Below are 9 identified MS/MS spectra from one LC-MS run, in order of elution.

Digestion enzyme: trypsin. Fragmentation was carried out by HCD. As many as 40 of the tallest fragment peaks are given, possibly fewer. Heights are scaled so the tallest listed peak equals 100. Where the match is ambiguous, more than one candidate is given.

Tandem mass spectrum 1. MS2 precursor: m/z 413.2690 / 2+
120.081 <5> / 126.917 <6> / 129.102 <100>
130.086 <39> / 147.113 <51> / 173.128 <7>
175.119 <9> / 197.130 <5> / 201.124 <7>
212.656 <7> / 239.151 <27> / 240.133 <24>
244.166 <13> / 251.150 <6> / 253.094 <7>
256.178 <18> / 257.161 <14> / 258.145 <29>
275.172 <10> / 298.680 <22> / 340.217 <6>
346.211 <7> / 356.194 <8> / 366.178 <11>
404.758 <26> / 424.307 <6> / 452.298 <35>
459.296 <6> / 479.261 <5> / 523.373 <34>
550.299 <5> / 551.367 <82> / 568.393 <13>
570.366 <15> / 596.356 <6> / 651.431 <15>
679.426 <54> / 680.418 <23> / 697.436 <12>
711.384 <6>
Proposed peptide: VRPVVQK (fairly confident)
Matched intensity: 73%
Backbone bonds with an ion: 4 of 6
Order not shown by the fragments: V1-R2, P3-V4
Assigned peaks:
- 129.10: y1-H2O
- 551.37: b5
- 679.43: b6
- 147.11: y1
- 130.09: y1-NH3
- 452.30: b4
- 523.37: a5
- 258.15: y2-NH3
- 239.15: b2-NH3
- 404.76: parent-NH3++
- 256.18: b2
- 651.43: a6
- 570.37: y5
- 257.16: y2-H2O
- 275.17: y2
- 340.22: b6++
- 424.31: a4
- 197.13: internal PV

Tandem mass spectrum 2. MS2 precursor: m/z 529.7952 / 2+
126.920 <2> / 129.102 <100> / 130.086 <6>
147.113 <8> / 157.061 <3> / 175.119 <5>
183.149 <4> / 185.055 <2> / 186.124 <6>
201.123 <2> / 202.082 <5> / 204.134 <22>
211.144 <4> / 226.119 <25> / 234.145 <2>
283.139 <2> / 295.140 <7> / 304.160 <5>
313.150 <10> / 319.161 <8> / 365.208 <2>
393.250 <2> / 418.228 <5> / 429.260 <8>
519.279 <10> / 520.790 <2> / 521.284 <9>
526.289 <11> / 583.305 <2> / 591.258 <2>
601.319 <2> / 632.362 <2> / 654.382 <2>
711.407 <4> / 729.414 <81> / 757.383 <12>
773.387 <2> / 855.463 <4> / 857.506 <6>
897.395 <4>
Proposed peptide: SNKPITVDGK (confident)
Matched intensity: 81%
Backbone bonds with an ion: 8 of 9
Order not shown by the fragments: S1-N2
Assigned peaks:
- 129.10: y1-H2O
- 729.41: y7
- 204.13: y2
- 526.29: internal PITVD
- 313.15: b3-NH3
- 519.28: y5
- 521.28: parent-NH3++
- 319.16: y3
- 147.11: y1
- 429.26: y8++
- 186.12: y2-H2O
- 857.51: y8
- 130.09: y1-NH3
- 418.23: y4
- 202.08: b2
- 711.41: y7-H2O
- 183.15: internal PI-CO
- 855.46: b8
- 211.14: internal PI
- 632.36: y6
- 201.12: internal TV
- 520.79: parent-H2O++
- 185.06: b2-NH3
- 365.21: y7++
- 583.31: internal PITVDG

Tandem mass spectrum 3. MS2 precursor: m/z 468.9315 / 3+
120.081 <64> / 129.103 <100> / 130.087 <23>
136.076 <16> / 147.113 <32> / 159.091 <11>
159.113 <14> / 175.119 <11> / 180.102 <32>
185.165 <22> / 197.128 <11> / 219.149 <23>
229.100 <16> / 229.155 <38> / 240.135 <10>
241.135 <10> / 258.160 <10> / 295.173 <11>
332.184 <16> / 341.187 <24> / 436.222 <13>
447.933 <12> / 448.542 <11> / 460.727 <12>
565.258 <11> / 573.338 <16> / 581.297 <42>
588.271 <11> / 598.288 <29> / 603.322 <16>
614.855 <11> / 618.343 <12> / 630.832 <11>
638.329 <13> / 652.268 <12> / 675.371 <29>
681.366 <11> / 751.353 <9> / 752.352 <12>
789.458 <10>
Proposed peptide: LM[Oxidation]KEVLGDKVEK (fairly confident)
Matched intensity: 26%
Backbone bonds with an ion: 3 of 11
Order not shown by the fragments: L1-L6, D8-E11
Assigned peaks:
- 129.10: y1-H2O
- 147.11: y1
- 675.37: y6
- 130.09: y1-NH3
- 618.34: y5
- 197.13: b2-CH4SO

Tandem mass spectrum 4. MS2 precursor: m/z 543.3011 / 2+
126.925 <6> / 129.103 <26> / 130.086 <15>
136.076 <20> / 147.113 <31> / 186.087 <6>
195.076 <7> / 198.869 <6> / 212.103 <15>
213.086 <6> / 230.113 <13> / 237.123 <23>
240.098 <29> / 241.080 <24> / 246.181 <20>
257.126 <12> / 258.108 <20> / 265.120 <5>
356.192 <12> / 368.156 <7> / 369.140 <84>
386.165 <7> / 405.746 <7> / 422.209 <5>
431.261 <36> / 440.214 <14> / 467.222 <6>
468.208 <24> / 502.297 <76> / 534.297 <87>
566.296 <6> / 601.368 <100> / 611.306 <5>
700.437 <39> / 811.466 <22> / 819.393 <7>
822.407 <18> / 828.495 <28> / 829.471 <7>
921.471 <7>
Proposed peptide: QEQVVAGQVK (confident)
Matched intensity: 85%
Backbone bonds with an ion: 7 of 9
Order not shown by the fragments: Q1-E2, G7-Q8
Assigned peaks:
- 601.37: y6
- 534.30: parent-H2O++
- 369.14: b3-NH3
- 502.30: y5
- 700.44: y7
- 431.26: y4
- 147.11: y1
- 240.10: b2-H2O
- 828.50: y8
- 129.10: y1-H2O
- 241.08: b2-NH3
- 468.21: b4-NH3
- 811.47: y8-NH3
- 258.11: b2
- 246.18: y2
- 822.41: b8-H2O
- 130.09: y1-NH3
- 230.11: a2
- 257.13: internal AGQ
- 356.19: internal VAGQ
- 368.16: b3-H2O
- 386.17: b3
- 921.47: b9-H2O
- 566.30: b5-H2O
- 467.22: b4-H2O
- 186.09: internal GQ

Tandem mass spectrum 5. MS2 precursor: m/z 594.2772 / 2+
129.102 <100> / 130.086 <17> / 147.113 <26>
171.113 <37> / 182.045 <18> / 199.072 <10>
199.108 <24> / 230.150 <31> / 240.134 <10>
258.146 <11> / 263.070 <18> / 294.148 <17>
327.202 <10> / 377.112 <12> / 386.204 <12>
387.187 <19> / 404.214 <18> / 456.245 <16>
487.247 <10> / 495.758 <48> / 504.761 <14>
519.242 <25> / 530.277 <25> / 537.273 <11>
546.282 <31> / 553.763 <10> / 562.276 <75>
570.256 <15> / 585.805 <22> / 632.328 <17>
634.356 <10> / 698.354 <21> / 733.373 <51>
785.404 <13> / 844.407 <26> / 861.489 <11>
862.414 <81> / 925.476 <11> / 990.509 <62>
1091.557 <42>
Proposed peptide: DM[Oxidation]NLKFEM[Oxidation]K (fairly confident)
Matched intensity: 35%
Backbone bonds with an ion: 6 of 8
Order not shown by the fragments: D1-M2, F6-E7
Assigned peaks:
- 129.10: y1-H2O
- 562.28: parent-CH4SO++
- 230.15: y2-CH4SO
- 147.11: y1
- 698.35: y5
- 263.07: b2
- 294.15: y2
- 130.09: y1-NH3
- 570.26: y4
- 377.11: b3
- 925.48: y7
- 199.07: b2-CH4SO
- 634.36: y5-CH4SO

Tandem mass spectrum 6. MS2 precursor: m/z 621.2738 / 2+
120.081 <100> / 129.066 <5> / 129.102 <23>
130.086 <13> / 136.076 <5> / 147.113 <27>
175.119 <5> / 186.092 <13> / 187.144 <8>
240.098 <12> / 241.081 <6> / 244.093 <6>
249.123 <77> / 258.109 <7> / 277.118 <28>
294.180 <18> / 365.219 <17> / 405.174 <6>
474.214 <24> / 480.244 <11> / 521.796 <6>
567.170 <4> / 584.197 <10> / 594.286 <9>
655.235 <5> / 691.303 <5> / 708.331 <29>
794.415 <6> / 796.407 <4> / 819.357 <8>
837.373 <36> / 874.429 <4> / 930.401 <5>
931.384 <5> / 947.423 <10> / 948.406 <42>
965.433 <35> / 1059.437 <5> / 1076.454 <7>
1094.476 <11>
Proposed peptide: FEQENNDAFK (confident)
Matched intensity: 84%
Backbone bonds with an ion: 9 of 9
Order not shown by the fragments: none
Assigned peaks:
- 120.08: imm. F
- 249.12: a2
- 948.41: y8-NH3
- 837.37: y7
- 965.43: y8
- 708.33: y6
- 277.12: b2
- 147.11: y1
- 474.21: y8-H2O++
- 129.10: y1-H2O
- 294.18: y2
- 365.22: y3
- 130.09: y1-NH3
- 240.10: internal EQ-H2O
- 1094.48: y9
- 480.24: y4
- 947.42: y8-H2O
- 594.29: y5
- 819.36: y7-H2O
- 258.11: internal EQ
- 244.09: internal EN
- 405.17: b3
- 691.30: y6-NH3

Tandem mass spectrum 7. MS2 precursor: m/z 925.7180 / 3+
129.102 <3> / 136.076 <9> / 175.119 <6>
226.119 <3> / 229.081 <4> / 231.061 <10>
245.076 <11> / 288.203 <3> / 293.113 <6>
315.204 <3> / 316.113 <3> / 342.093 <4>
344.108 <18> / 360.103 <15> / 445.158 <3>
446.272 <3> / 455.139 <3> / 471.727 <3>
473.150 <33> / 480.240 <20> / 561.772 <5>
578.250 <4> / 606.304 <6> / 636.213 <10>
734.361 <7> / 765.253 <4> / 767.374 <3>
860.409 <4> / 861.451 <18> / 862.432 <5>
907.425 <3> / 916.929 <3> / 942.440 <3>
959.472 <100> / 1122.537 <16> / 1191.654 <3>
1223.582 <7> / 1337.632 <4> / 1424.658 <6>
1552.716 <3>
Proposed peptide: [Acetyl]-ADDEYEGQGESGASNTYPQQC[Carbamidomethyl]SALR (confident)
Matched intensity: 87%
Backbone bonds with an ion: 16 of 24
Order not shown by the fragments: A1-D2, G7-S11, G12-A13, P18-Q19, S22-A23
Assigned peaks:
- 959.47: y8
- 473.15: b4
- 480.24: y8++
- 344.11: b3
- 1122.54: y9
- 360.10: internal DDE
- 245.08: internal DE
- 636.21: b5
- 231.06: internal DD
- 136.08: imm. Y
- 734.36: y6
- 1223.58: y10
- 606.30: y5
- 175.12: y1
- 293.11: internal EY
- 1424.66: y12
- 561.77: y9++
- 765.25: b6
- 1337.63: y11
- 342.09: internal DDE-H2O
- 229.08: b2
- 226.12: internal PQ
- 446.27: y4
- 288.20: y2
- 455.14: b4-H2O
- 316.11: a3
- 942.44: y8-NH3
- 1552.72: y14
- 471.73: y8-NH3++
- 445.16: a4

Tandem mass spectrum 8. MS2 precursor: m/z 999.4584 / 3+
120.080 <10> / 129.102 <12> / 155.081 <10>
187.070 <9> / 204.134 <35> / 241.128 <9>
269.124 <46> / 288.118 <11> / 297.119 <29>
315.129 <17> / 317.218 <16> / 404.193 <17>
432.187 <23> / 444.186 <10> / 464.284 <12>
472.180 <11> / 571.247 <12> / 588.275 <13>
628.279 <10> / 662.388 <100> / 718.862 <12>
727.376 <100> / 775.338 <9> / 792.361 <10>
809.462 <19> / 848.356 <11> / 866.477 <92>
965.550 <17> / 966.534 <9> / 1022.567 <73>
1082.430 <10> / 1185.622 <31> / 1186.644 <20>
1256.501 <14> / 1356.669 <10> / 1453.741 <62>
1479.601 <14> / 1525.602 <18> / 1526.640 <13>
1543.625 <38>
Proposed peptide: EGQFSM[Oxidation]KDSTETGEPGNYGVGFPTFLGK (confident)
Matched intensity: 84%
Backbone bonds with an ion: 14 of 27
Order not shown by the fragments: E1-G2, F4-E11, T12-E14, G16-N17, P23-T24, G27-K28
Assigned peaks:
- 662.39: y6
- 727.38: y14++
- 866.48: y8
- 1022.57: y10
- 1453.74: y14
- 269.12: internal PGN
- 1543.63: b14
- 204.13: y2
- 1185.62: y11
- 297.12: b3-H2O
- 432.19: internal PGNY
- 809.46: y7
- 1525.60: b14-H2O
- 965.55: y9
- 315.13: b3
- 317.22: y3
- 1256.50: b11
- 588.28: internal PGNYGV
- 718.86: y14-NH3++
- 129.10: y1-H2O
- 464.28: y4
- 288.12: internal ETG
- 1356.67: y13
- 155.08: internal PG
- 120.08: imm. F
- 444.19: b4-H2O
- 187.07: b2

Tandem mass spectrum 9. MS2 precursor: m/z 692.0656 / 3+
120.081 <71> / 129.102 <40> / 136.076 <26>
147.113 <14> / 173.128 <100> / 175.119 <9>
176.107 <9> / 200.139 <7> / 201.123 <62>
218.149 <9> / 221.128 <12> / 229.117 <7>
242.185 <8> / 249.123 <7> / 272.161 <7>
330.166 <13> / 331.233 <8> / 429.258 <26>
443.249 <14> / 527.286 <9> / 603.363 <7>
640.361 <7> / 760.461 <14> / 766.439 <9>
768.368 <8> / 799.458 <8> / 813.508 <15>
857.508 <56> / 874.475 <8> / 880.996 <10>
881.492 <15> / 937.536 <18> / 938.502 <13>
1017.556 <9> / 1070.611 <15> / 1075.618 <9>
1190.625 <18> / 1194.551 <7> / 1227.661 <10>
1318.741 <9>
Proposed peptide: TVISLEIKDAFPSTQLIAK (confident)
Matched intensity: 76%
Backbone bonds with an ion: 11 of 18
Order not shown by the fragments: T1-V2, S4-I7, S13-L16
Assigned peaks:
- 173.13: a2
- 120.08: imm. F
- 201.12: b2
- 857.51: y8
- 129.10: y1-H2O
- 429.26: y8++
- 1190.63: y11
- 937.54: y17++
- 881.49: y16++ isotope
- 1070.61: b10
- 443.25: internal ISLE
- 760.46: y7
- 147.11: y1
- 330.17: internal SLE
- 881.00: y16++
- 218.15: y2
- 527.29: internal PSTQL
- 1318.74: y12
- 1075.62: y10
- 331.23: y3
- 242.19: internal IK
- 200.14: y2-H2O